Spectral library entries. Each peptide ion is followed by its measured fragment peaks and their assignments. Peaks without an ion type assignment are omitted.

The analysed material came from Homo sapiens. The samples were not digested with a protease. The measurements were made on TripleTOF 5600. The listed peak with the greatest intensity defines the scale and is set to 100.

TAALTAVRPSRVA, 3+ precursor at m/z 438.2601
145.096 24.5 = a2
173.092 11.4 = b2
244.128 5.3 = b3
244.136 7.2 = SR internal
428.252 5.2 = y8++
478.794 13.5 = y9++
529.299 3.9 = b6
529.315 6.6 = y5
535.334 20.3 = y10++
570.840 100.0 = y11++
606.368 24.3 = y12++
612.358 4.8 = b12++
668.389 4.1 = y6-NH3
767.464 6.7 = b8-NH3
838.496 4.4 = y8-NH3
855.548 4.5 = y8
939.538 11.4 = y9-NH3
956.547 32.0 = y9
1140.708 98.7 = y11
1211.703 27.6 = y12
ID confidence: 99%